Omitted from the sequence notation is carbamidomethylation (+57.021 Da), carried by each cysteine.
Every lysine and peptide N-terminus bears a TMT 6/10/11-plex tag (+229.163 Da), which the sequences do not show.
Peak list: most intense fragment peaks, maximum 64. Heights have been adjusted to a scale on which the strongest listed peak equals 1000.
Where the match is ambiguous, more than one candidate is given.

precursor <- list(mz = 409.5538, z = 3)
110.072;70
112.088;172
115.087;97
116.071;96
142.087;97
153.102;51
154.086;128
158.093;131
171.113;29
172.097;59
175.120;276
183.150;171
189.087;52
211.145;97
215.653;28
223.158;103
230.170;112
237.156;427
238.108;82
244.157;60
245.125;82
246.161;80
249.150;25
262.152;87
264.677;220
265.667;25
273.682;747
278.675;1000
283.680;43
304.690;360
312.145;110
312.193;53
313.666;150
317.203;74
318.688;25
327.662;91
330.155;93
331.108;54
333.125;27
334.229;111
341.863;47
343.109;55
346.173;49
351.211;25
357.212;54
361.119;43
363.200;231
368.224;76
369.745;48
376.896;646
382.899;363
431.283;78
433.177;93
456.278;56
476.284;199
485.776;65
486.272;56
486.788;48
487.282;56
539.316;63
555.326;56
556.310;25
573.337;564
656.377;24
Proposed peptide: SRT[+79.9663]PLTSR
Certainty: very high
Elemental formula: C45[13C]4H89N15[15N]O18P
Calculated monoisotopic mass: 1225.6383 Da
Bonds covered: 7 of 7
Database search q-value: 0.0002
Order not shown by the fragments: none
Peak annotations:
110.072;70 [?]
112.088;172 [Imm-R-NH3]
115.087;97 [?]
116.071;96 [?]
142.087;97 [?]
153.102;51 [?]
154.086;128 [?]
158.093;131 [y1-NH3]
171.113;29 [?]
172.097;59 [?]
175.120;276 [y1]
183.150;171 [internal-PL-CO]
189.087;52 [internal-TS]
211.145;97 [internal-PL]
215.653;28 [?]
223.158;103 [?]
230.170;112 [whole tag]
237.156;427 [b2^2]
238.108;82 [?]
244.157;60 [?]
245.125;82 [y2-NH3]
246.161;80 [?]
249.150;25 [?]
262.152;87 [y2]
264.677;220 [?]
265.667;25 [?]
273.682;747 [?]
278.675;1000 [b3-H3PO4^2]
283.680;43 [?]
304.690;360 [?]
312.145;110 [?]
312.193;53 [internal-PLT]
313.666;150 [?]
317.203;74 [b1]
318.688;25 [?]
327.662;91 [b3^2]
330.155;93 [?]
331.108;54 [?]
333.125;27 [?]
334.229;111 [?]
341.863;47 [?]
343.109;55 [?]
346.173;49 [y3-NH3]
351.211;25 [?]
357.212;54 [?]
361.119;43 [?]
363.200;231 [y3]
368.224;76 [?]
369.745;48 [?]
376.896;646 [prec-H3PO4^3]
382.899;363 [?]
431.283;78 [?]
433.177;93 [?]
456.278;56 [b2-NH3]
476.284;199 [y4]
485.776;65 [?]
486.272;56 [?]
486.788;48 [?]
487.282;56 [?]
539.316;63 [?]
555.326;56 [y5-H2O]
556.310;25 [y5-NH3]
573.337;564 [y5]
656.377;24 [y6-H3PO4]

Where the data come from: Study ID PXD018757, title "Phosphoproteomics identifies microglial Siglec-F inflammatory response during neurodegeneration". Organism(s): Mus musculus. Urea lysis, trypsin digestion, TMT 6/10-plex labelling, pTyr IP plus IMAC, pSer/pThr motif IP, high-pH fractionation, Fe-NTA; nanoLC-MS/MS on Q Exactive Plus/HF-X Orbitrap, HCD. Digested with trypsin. Fragmentation: HCD.